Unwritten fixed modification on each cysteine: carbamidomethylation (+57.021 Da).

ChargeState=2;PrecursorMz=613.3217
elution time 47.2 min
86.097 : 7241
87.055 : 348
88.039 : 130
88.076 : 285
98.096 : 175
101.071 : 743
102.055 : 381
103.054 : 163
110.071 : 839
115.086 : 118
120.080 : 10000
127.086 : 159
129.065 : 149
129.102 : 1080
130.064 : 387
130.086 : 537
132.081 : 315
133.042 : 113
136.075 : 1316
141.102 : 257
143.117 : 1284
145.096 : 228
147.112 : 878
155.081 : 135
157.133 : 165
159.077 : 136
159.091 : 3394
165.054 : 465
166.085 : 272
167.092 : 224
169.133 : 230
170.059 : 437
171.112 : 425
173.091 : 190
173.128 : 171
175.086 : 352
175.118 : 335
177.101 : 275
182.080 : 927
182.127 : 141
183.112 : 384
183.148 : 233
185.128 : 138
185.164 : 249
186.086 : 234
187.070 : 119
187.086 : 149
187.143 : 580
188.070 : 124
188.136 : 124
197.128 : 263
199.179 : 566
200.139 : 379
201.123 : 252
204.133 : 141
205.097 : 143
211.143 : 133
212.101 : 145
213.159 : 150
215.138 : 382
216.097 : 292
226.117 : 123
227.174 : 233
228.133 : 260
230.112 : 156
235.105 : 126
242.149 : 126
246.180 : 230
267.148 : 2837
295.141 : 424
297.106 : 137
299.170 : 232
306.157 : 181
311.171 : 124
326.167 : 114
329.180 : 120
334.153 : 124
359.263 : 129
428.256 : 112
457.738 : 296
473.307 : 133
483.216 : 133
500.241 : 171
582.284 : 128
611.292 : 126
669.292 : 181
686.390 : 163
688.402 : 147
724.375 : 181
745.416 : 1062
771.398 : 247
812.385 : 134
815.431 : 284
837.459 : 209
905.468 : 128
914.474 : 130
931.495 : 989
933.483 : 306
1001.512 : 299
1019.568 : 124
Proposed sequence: FFWGNTNLVK
P(correct): 95%
Error: -0.2 ppm
Share of listed intensity explained: 61%
Bond coverage: 6 of 9
Specificity: one end was not made by the enzyme
Peak labels:
147.112,y1
246.180,y2
359.263,y3
473.307,y4
745.416,y7
931.495,y8
295.141,b2
129.102,y1-H2O
130.086,y1-NH3
914.474,y8-NH3
457.738,y8-NH3++
267.148,a2
185.164,int. LV-CO
200.139,int. NL-CO
213.159,int. LV
216.097,int. NT
228.133,int. NL
306.157,int. FW-CO
311.171,int. TNL-H2O
329.180,int. TNL
334.153,int. FW
86.097,imm. L/I
87.055,imm. N
120.080,imm. F
159.091,imm. W

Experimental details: Experimental condition: material: liver. Protease: trypsin. The method of fragmentation was HCD.